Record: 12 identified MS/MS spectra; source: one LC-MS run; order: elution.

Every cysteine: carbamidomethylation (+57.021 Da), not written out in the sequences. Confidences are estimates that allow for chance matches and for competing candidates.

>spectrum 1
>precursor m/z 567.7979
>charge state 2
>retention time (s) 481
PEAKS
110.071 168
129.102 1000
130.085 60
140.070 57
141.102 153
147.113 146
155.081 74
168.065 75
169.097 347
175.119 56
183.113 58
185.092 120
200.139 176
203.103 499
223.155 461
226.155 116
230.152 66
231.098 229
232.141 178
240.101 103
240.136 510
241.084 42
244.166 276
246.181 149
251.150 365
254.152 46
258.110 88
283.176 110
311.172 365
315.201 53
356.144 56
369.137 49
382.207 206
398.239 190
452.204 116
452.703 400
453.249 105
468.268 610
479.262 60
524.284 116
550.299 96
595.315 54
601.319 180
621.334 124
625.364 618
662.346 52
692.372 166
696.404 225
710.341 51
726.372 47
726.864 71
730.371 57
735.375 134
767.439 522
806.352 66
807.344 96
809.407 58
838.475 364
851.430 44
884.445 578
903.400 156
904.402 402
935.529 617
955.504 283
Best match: HLPSSSQPGPK (confidence 90%)
Modified residues: none; Elemental formula: C49H79N15O16; Intensity explained: 27%; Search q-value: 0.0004; Taxon: Bos taurus; Neutral mass: 1133.581 Da; Order not shown by the fragments: H1-L2, P3-Q7, P8-G9
Fragment matches: {"110.07": "imm(H)", "129.10": "y1-H2O", "130.09": "y1-NH3", "147.11": "y1", "223.16": "a2", "226.16": "y2-H2O", "244.17": "y2", "251.15": "b2", "283.18": "y3-H2O", "398.24": "y4", "595.32": "y6-H2O", "884.45": "y9"}
Likely interfering peptide: AKPAAAPAAAAPK (2+, m/z 567.83): b2 200.14, y3 315.20, y7 625.36, y8 696.40, y9 767.44, y10 838.48, y11 935.53

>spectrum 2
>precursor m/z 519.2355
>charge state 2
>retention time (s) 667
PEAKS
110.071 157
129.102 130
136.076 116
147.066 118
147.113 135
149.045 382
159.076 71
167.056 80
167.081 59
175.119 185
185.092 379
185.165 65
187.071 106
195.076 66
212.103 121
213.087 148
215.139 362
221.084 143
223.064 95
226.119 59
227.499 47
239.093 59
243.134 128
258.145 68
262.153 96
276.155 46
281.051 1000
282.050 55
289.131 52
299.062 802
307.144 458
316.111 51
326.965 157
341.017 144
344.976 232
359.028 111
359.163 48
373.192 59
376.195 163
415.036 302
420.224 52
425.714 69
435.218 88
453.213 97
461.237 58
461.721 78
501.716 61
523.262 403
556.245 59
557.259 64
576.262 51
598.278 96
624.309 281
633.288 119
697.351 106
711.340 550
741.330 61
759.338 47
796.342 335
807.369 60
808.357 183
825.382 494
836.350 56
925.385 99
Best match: DPNSTFNSR (confidence 99%)
Modified residues: none; Elemental formula: C42H64N14O17; Intensity explained: 30%; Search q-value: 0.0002; Taxon: Bos taurus; Neutral mass: 1036.456 Da; Order not shown by the fragments: none
Fragment matches: {"175.12": "y1", "185.09": "a2", "195.08": "b2-H2O", "213.09": "b2", "262.15": "y2", "359.16": "y3-NH3", "376.20": "y3", "453.21": "y8-NH3^2", "461.72": "y8^2", "523.26": "y4", "624.31": "y5", "711.34": "y6", "807.37": "y7-H2O", "808.36": "y7-NH3", "825.38": "y7"}
Likely interfering peptide: LEYGDNAEK (2+, m/z 519.74): y1 147.11, b2 243.13, y2 276.16, y4 461.24, y5 576.26, y7 796.34, y8 925.39

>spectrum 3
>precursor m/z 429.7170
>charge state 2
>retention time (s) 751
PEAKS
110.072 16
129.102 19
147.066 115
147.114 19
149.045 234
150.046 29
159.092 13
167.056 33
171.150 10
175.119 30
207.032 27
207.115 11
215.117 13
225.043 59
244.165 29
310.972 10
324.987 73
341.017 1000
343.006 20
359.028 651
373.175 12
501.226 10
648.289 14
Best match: LPFCGHK (confidence 90%)
Modified residues: only the fixed ones; Elemental formula: C39H59N11O9S; Intensity explained: 4%; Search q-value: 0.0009; Taxon: Bos taurus; Neutral mass: 857.419 Da; Order not shown by the fragments: C4-H6
Fragment matches: {"110.07": "imm(H)", "129.10": "y1-H2O", "147.11": "y1", "373.18": "y6^2", "501.23": "y4", "648.29": "y5"}

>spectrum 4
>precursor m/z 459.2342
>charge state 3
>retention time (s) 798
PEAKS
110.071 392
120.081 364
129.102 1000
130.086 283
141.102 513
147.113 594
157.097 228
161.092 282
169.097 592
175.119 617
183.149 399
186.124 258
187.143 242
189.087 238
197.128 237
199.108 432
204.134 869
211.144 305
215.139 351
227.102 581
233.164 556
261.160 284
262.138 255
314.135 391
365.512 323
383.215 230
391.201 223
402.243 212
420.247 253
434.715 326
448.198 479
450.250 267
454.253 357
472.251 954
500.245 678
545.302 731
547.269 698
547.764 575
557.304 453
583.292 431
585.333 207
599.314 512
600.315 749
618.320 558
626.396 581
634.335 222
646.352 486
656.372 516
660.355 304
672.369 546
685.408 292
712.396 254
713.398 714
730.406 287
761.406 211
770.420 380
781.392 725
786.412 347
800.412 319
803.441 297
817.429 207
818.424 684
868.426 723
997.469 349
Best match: LPAPESPTEAHAR (confidence 99%)
Modified residues: none; Elemental formula: C59H94N18O20; Intensity explained: 23%; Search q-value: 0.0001; Taxon: Bos taurus; Neutral mass: 1374.681 Da; Order not shown by the fragments: L1-P2, P7-T8, H11-A12
Fragment matches: {"110.07": "imm(H)", "175.12": "y1", "183.15": "a2", "211.14": "b2", "314.14": "int. PES", "365.51": "y10^3", "383.22": "y3", "391.20": "y7^2", "434.72": "y8^2", "454.25": "y4", "547.76": "y10^2", "583.29": "y5", "781.39": "y7", "868.43": "y8", "997.47": "y9"}
Likely interfering peptide: RVEDVLGK (2+, m/z 458.27): y1 147.11, y2 204.13, b4 500.25, b5 599.31, y6 660.36, b6 712.40

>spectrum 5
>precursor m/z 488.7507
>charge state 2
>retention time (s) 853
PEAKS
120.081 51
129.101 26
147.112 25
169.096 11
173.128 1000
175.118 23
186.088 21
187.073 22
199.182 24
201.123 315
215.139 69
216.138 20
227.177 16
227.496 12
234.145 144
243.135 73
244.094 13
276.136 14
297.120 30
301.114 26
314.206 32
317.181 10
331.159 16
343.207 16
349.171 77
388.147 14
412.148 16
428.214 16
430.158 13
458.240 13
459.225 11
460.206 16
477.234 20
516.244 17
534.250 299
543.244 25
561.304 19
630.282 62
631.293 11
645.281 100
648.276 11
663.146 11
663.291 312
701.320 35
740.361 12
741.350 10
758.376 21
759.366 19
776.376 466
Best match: SLLEGQDSK (confidence 99%)
Modified residues: none; Elemental formula: C40H69N11O17; Intensity explained: 88%; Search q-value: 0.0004; Taxon: Bos taurus; Neutral mass: 975.487 Da; Order not shown by the fragments: S1-L2
Fragment matches: {"129.10": "y1-H2O", "147.11": "y1", "173.13": "a2", "186.09": "int. GQ", "187.07": "int. EG", "199.18": "int. LL-CO", "201.12": "b2", "215.14": "int. LE-CO", "227.18": "int. LL", "234.15": "y2", "243.14": "int. LE", "244.09": "int. QD", "301.11": "int. GQD", "314.21": "b3", "331.16": "y3-H2O", "349.17": "y3", "388.15": "int. GQDS", "428.21": "int. LEGQ", "430.16": "int. EGQD", "459.23": "y4-H2O", "460.21": "y4-NH3", "477.23": "y4", "516.24": "y5-H2O", "534.25": "y5", "645.28": "y6-H2O", "663.29": "y6", "776.38": "y7"}

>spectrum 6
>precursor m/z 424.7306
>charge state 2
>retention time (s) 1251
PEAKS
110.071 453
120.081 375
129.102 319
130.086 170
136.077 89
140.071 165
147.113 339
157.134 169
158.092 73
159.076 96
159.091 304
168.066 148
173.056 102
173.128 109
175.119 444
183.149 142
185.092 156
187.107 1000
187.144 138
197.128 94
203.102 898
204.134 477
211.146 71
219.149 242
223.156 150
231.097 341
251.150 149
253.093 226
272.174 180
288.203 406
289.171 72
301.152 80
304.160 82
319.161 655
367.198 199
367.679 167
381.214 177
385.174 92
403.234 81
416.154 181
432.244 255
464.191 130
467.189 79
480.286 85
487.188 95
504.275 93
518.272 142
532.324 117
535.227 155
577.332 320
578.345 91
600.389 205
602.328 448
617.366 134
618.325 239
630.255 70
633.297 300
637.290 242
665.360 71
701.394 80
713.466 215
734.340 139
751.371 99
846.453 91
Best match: FVGLQER (confidence 85%); alternatively DGVPIGYK (confidence 10%)
More than one peptide fits the precursor and some of the fragments.
Modified residues: none; Elemental formula: C38H61N11O11; Intensity explained: 13%; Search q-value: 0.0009; Taxon: Bos taurus; Neutral mass: 847.447 Da; Order not shown by the fragments: L4-E6
Fragment matches (first sequence): {"120.08": "imm(F)", "158.09": "y1-NH3", "175.12": "y1", "219.15": "a2", "304.16": "b3", "602.33": "y5", "701.39": "y6"}

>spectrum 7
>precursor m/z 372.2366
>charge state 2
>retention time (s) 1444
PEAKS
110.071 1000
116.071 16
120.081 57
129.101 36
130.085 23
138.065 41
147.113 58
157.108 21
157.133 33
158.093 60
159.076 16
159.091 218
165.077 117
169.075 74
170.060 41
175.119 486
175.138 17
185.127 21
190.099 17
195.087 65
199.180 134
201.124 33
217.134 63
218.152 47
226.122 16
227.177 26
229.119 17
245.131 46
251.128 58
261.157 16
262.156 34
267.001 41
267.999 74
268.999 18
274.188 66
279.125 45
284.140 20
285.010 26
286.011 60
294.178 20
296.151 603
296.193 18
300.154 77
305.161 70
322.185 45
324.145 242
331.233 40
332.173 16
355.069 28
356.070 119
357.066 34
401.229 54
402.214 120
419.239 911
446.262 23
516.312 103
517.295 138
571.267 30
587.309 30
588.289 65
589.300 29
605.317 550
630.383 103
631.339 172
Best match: LLADLAK (confidence 90%)
Modified residues: none; Elemental formula: C34H62N8O10; Intensity explained: 10%; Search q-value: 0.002; Taxon: Bos taurus; Neutral mass: 742.459 Da; Order not shown by the fragments: none
Fragment matches: {"129.10": "y1-H2O", "130.09": "y1-NH3", "147.11": "y1", "199.18": "a2", "201.12": "y2-NH3", "218.15": "y2", "227.18": "b2", "331.23": "y3", "446.26": "y4", "517.30": "y5", "630.38": "y6"}

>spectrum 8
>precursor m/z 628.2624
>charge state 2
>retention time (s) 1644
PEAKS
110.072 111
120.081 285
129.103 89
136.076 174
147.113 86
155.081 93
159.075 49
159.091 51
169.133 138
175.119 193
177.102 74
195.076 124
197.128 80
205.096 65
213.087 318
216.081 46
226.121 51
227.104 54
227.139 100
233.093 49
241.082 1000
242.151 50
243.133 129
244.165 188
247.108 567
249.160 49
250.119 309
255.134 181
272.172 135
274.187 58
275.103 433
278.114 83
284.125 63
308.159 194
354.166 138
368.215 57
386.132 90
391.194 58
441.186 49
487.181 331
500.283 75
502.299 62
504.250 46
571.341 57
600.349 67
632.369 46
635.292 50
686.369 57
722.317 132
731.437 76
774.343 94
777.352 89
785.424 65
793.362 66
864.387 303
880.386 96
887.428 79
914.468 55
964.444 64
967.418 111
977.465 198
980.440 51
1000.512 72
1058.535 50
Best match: CMELETEMGR (confidence 90%)
Modified residues: only the fixed ones; Elemental formula: C48H82N14O19S3; Intensity explained: 5%; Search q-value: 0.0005; Taxon: Bos taurus; Neutral mass: 1254.510 Da; Order not shown by the fragments: C1-M2, E3-L4, E5-G9
Fragment matches: {"175.12": "y1", "722.32": "y6", "964.44": "y8"}

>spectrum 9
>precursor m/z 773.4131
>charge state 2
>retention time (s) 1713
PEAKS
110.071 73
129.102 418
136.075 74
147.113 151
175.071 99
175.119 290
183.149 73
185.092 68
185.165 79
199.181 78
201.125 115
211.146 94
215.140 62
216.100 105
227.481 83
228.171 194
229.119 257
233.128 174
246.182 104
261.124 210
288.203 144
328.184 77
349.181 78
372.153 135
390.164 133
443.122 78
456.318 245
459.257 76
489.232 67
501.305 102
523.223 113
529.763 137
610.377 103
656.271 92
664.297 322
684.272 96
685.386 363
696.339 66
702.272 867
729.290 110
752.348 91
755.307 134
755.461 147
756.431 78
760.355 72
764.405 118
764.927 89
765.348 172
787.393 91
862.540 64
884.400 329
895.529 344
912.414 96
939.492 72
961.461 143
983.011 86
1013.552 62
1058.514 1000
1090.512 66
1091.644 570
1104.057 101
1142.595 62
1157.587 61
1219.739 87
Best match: QFKEEGEEIPIVK (confidence 90%)
Modified residues: none; Elemental formula: C70H112N16O23; Intensity explained: 14%; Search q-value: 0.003; Taxon: Bos taurus; Neutral mass: 1544.812 Da; Order not shown by the fragments: Q1-K3, E5-I9, P10-I11
Fragment matches: {"129.10": "y1-H2O", "147.11": "y1", "228.17": "y2-H2O", "246.18": "y2", "456.32": "y4", "764.41": "p-H2O^2", "1013.55": "y9", "1090.51": "b9", "1142.60": "y10"}

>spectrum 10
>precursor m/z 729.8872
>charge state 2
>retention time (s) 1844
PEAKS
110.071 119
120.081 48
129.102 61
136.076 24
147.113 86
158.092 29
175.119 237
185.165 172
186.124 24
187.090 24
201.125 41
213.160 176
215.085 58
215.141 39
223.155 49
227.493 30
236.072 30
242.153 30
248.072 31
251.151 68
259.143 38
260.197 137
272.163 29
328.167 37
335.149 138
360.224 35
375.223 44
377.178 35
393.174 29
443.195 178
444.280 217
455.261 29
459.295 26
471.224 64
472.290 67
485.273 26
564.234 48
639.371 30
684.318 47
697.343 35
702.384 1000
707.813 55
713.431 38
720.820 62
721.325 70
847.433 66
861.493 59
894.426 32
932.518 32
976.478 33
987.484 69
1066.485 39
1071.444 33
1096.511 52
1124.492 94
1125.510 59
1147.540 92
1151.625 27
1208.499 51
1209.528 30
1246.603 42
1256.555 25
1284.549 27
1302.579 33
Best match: VLVGNEGCSVPSLK (confidence 99%)
Modified residues: only the fixed ones; Elemental formula: C62H107N17O21S; Intensity explained: 23%; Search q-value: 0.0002; Taxon: Bos taurus; Neutral mass: 1457.760 Da; Order not shown by the fragments: V1-L2, G4-N5, G7-V10, P11-S12
Fragment matches: {"129.10": "y1-H2O", "147.11": "y1", "185.17": "a2", "213.16": "b2", "260.20": "y2", "444.28": "y4", "847.43": "y8", "976.48": "y9", "1147.54": "y11", "1246.60": "y12"}

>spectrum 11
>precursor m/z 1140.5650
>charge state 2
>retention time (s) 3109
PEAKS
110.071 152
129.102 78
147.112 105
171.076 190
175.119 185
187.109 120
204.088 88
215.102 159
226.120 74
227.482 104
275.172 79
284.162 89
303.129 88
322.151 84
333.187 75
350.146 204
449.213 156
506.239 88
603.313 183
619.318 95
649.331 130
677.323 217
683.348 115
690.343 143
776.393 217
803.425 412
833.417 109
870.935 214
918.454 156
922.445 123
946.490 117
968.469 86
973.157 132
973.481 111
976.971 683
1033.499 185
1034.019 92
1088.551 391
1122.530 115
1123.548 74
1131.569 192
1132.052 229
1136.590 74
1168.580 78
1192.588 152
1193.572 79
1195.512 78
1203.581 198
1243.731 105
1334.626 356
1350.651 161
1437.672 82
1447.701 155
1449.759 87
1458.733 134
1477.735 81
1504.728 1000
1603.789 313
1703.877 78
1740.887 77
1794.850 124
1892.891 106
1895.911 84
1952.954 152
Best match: DVLPDHVGIMDGIDLSPETTR (confidence 99%)
Modified residues: none; Elemental formula: C97H158N26O35S; Intensity explained: 69%; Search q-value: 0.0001; Taxon: Bos taurus; Neutral mass: 2279.115 Da; Order not shown by the fragments: D1-V2, P4-D5, G12-I13, P17-T20
Fragment matches: {"110.07": "imm(H)", "175.12": "y1", "187.11": "a2", "215.10": "b2", "350.15": "int. PDH", "449.21": "int. PDHV", "603.31": "y5", "619.32": "int. PDHVGI", "649.33": "a6", "677.32": "b6", "690.34": "y6", "776.39": "b7", "803.43": "y7", "833.42": "b8", "870.94": "y16^2", "918.45": "y8", "946.49": "b9", "968.47": "y18-NH3^2", "976.97": "y18^2", "1033.50": "y19^2", "1088.55": "y10", "1131.57": "p-H2O^2", "1132.05": "p-NH3^2", "1192.59": "b11", "1203.58": "y11", "1334.63": "y12", "1447.70": "y13", "1504.73": "y14", "1603.79": "y15", "1740.89": "y16", "1952.95": "y18"}

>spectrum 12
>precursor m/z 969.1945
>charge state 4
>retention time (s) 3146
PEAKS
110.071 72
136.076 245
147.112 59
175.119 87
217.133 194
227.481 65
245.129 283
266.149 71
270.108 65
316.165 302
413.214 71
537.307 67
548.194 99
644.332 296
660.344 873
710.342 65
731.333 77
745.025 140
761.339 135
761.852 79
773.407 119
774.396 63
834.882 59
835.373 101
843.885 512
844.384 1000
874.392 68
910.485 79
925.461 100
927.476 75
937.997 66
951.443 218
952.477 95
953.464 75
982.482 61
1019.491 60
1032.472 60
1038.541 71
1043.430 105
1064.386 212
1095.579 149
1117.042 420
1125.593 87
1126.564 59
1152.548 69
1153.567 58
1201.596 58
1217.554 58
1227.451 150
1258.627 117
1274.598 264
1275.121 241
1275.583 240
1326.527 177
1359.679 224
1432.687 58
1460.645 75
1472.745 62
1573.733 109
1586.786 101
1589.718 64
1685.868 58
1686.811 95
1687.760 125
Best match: DNKDGSCSAEYVPFAPGDYDVNITYGGAHIPGSPFR (confidence 90%)
Modified residues: only the fixed ones; Elemental formula: C171H245N45O57S; Intensity explained: 47%; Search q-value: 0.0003; Taxon: Bos taurus; Neutral mass: 3872.749 Da; Order not shown by the fragments: D1-E10, P13-F14, P16-D18, Y19-D20, G27-A28, H29-I30, P31-F35
Fragment matches: {"110.07": "imm(H)", "136.08": "imm(Y)", "175.12": "y1", "245.13": "y4-NH3^2", "270.11": "int. PGD", "316.17": "int. PFA", "413.21": "int. PFAP", "548.19": "int. PGDYD", "660.34": "y6", "745.03": "y21^3", "910.49": "y8", "982.48": "y18^2", "1038.54": "y10", "1064.39": "b10", "1095.58": "y11", "1117.04": "y21^2", "1152.55": "y22^2", "1217.55": "y23-NH3^2", "1227.45": "b11", "1258.63": "y12", "1274.60": "y24^2", "1326.53": "b12", "1359.68": "y13", "1472.75": "y14", "1586.79": "y15", "1685.87": "y16"}

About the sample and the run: The sample was sourced from Bos taurus. Experimental condition: strain: Holstein; material: rumen epithelium. Proteolysis was carried out with trypsin. Fragmentation: HCD; instrument: Q Exactive HF.